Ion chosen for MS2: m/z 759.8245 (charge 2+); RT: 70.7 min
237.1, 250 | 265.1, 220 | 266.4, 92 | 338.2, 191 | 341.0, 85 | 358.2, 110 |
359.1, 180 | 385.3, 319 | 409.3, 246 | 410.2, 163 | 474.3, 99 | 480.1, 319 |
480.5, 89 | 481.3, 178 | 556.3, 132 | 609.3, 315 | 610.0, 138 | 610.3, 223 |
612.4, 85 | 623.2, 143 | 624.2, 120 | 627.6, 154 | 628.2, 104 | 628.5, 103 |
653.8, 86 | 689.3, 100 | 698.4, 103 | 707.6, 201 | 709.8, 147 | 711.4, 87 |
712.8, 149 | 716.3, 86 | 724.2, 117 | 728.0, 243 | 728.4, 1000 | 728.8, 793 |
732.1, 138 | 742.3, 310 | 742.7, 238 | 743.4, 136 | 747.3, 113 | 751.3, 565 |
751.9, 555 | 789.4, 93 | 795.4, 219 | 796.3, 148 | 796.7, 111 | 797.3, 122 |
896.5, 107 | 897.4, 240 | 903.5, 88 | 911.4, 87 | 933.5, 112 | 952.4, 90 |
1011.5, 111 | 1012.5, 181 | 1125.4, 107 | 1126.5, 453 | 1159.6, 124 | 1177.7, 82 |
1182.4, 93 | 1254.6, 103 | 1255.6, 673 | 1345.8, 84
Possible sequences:
1) TYENDTWEAAYR (confidence 99%)
Chemical formula: C67H91N17O24
Calculated monoisotopic mass: 1517.6423 Da
Precursor error: -5.2 ppm
Bonds covered: 9 of 11
Protein match: NADP-dependent oxidoreductase domain-containing protein (AB1Y20_006665, A0AB34J1F0)
Location: 263-274
Protein's organism: Prymnesium parvum
Measured neutral mass: 1517.634 Da
Peak assignments:
237.1, 250 <a2> | 265.1, 220 <b2> | 266.4, 92 <unknown> | 338.2, 191 <y2> | 341.0, 85 <unknown> | 358.2, 110 <unknown> |
359.1, 180 <unknown> | 385.3, 319 <unknown> | 409.3, 246 <y3> | 410.2, 163 <unknown> | 474.3, 99 <unknown> | 480.1, 319 <y4> |
480.5, 89 <unknown> | 481.3, 178 <unknown> | 556.3, 132 <unknown> | 609.3, 315 <y5> | 610.0, 138 <unknown> | 610.3, 223 <unknown> |
612.4, 85 <unknown> | 623.2, 143 <b5> | 624.2, 120 <unknown> | 627.6, 154 <unknown> | 628.2, 104 <unknown> | 628.5, 103 <unknown> |
653.8, 86 <unknown> | 689.3, 100 <unknown> | 698.4, 103 <unknown> | 707.6, 201 <unknown> | 709.8, 147 <unknown> | 711.4, 87 <unknown> |
712.8, 149 <unknown> | 716.3, 86 <unknown> | 724.2, 117 <b6> | 728.0, 243 <unknown> | 728.4, 1000 <unknown> | 728.8, 793 <unknown> |
732.1, 138 <unknown> | 742.3, 310 <unknown> | 742.7, 238 <unknown> | 743.4, 136 <unknown> | 747.3, 113 <unknown> | 751.3, 565 <unknown> |
751.9, 555 <unknown> | 789.4, 93 <unknown> | 795.4, 219 <y6> | 796.3, 148 <unknown> | 796.7, 111 <unknown> | 797.3, 122 <unknown> |
896.5, 107 <y7> | 897.4, 240 <unknown> | 903.5, 88 <unknown> | 911.4, 87 <unknown> | 933.5, 112 <unknown> | 952.4, 90 <unknown> |
1011.5, 111 <y8> | 1012.5, 181 <unknown> | 1125.4, 107 <y9> | 1126.5, 453 <unknown> | 1159.6, 124 <unknown> | 1177.7, 82 <unknown> |
1182.4, 93 <unknown> | 1254.6, 103 <y10> | 1255.6, 673 <unknown> | 1345.8, 84 <unknown>

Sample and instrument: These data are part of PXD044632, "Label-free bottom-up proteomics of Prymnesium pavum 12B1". The origin of the sample is Prymnesium parvum. Conditions of this sample: strain: 12B1; material: lyophilized cell pellet; extract: tryptic peptides (urea/SDS lysate). The proteins were cleaved with trypsin. Instrument: Orbitrap Fusion, CID. Low-resolution MS/MS; allow 0.5 m/z on fragment masses.